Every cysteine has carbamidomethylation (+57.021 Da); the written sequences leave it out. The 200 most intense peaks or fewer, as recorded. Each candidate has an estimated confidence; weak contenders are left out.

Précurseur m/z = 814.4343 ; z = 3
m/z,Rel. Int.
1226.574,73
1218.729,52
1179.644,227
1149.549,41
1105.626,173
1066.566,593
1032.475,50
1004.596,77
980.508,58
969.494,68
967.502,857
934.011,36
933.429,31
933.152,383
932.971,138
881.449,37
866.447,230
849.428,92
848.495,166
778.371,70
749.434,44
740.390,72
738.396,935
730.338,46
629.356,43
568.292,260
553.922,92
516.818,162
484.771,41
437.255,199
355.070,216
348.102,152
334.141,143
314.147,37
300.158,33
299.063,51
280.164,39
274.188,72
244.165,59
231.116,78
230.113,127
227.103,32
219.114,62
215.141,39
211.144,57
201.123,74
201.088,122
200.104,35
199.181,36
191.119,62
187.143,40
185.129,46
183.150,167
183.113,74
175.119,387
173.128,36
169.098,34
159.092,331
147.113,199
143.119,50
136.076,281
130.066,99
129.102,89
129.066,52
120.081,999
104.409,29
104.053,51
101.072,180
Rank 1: FADFSPIAGGSVLIVTQGIMYVR, secure
PTMs: none | Monoisotopic mass: 2440.2825 Da | Intensity explained: 64% | Bonds covered: 14 of 22 | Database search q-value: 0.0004 | Protein: NTF2 domain-containing protein (Tb10.70.5500, Q38C20) | Protein positions: 85-107 | Protein's organism: Trypanosoma brucei | Precursor neutral mass: 2440.281 Da | Residues the ladder does not order: F1-A2, F4-I7, G9-V12, G18-I19
Explained peaks:
101.072 → imm. Q
104.053 → imm. M
120.081 → imm. F
129.066 → int. AG
136.076 → imm. Y
173.128 → int. VT-28
175.119 → y1
183.113 → int. VT-18
183.150 → int. PI-28
185.129 → int. IA
191.119 → a2
201.123 → int. VT
211.144 → int. PI
219.114 → b2
230.113 → int. TQ
274.188 → y2
334.141 → b3
437.255 → y3
568.292 → y4
738.396 → y6
778.371 → b7
849.428 → b8
866.447 → y7
967.502 → y8
1032.475 → b11-18
1066.566 → y9
1149.549 → b12
1179.644 → y10

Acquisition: The sample under study is from Trypanosoma brucei. Recorded for this sample: material: cells; time: bloodstream form. Proteins were cut into peptides with trypsin. Mass spectrometer: Q Exactive. Note that fragments of known charge are reported as if singly charged.